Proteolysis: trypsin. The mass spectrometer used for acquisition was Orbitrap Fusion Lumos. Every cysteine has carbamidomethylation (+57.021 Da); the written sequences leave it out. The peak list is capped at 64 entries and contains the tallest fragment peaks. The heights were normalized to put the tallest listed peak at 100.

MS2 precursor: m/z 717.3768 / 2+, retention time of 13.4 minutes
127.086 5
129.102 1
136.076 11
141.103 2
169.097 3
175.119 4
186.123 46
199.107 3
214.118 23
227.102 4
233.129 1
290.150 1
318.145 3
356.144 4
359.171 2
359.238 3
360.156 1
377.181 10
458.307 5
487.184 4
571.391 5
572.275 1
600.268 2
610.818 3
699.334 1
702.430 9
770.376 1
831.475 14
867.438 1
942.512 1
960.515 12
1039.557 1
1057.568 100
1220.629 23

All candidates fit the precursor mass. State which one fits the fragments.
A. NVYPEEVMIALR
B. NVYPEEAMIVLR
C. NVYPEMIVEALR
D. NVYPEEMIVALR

NVYPEEMIVALR, listed as D. Ion matches (b and y): 10 for A, 9 for B, 9 for C and 12 for D.

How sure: 99%
Fragment matches: 136.076 Imm-Y | 175.119 y1 | 186.123 a2 | 199.107 internal PE-CO | 214.118 b2 | 227.102 internal PE | 356.144 internal PEE | 359.171 b3-H2O | 359.238 y3 | 360.156 b3-NH3 | 377.181 b3 | 458.307 y4 | 487.184 internal PEEM | 571.391 y5 | 600.268 internal PEEMI | 610.818 y10(2+) | 699.334 internal PEEMIV | 702.430 y6 | 831.475 y7 | 942.512 y8-H2O | 960.515 y8 | 1039.557 y9-H2O | 1057.568 y9 | 1220.629 y10